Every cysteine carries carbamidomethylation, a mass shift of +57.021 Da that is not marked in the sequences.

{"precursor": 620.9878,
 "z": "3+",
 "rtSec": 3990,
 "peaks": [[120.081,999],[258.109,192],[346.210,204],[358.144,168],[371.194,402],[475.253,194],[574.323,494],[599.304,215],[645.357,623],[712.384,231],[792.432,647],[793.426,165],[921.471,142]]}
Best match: EVIQELPMEFAVEAQK
Confidence in the match: 0.99
Chemical formula: C83H133N19O27S
Theoretical neutral mass: 1859.9339 Da
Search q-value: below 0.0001
Protein: Fe-S cluster assembly protein SufB (BruAb1_0940, Q57DI0)
Organism: Brucella abortus
Residues whose order the peaks leave open: E1-E5, P7-M8, A14-K16
Interpreted peaks: 346.21 y3 +AQK; 475.25 y4 +E; 574.32 y5 +V; 645.36 y6 +A; 792.43 y7 +F; 921.47 y8 +E; 599.30 b5; 712.38 b6 +L; 258.11 int(QE); 358.14 int(PME); 371.19 int(IQE); 120.08 imm. F

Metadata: The analysed material came from Brucella abortus. The sample: strain: 104-M; material: cells. Proteins were subjected to digestion with trypsin. Acquisition was done on Q Exactive.